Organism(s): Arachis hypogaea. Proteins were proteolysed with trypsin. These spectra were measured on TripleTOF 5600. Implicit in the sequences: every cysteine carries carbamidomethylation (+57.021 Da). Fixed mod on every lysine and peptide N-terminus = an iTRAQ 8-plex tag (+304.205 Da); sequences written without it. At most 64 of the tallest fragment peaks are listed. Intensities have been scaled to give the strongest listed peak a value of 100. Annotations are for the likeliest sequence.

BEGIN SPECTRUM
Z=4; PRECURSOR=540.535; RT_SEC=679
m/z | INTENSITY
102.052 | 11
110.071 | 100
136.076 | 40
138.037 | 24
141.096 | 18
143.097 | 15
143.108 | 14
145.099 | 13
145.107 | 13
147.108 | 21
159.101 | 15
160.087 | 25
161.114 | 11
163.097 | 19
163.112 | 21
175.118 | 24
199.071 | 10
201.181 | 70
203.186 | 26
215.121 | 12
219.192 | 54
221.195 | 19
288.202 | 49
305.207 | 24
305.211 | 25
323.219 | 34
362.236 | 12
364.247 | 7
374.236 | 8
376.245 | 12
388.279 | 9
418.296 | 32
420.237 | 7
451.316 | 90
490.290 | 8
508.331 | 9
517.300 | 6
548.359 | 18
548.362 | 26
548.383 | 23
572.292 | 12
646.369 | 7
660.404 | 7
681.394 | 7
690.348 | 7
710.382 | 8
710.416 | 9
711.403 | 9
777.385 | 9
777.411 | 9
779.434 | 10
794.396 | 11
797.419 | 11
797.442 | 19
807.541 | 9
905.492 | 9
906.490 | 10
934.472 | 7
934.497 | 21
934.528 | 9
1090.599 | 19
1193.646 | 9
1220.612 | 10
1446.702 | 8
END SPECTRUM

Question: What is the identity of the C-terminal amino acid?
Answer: K = lysine.

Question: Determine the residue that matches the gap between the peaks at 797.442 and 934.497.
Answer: The difference is 137.055, which corresponds to histidine (H), residue mass 137.059.

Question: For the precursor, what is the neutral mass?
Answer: By the relation M = (m/z − 1.00728) × 4, M is 2158.111 Da.

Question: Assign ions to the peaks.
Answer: 451.32 is y_1, 548.36 is y_2, 418.30 is b_1, 710.42 is b_3, 797.44 is b_4, 934.50 is b_5, 1090.60 is b_7, 779.43 is b_4-H2O, 110.07 is immonium H, 136.08 is immonium Y

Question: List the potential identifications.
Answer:
  IYESHVGMSSSEPK (high, 99%)

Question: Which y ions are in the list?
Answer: y1 and y2.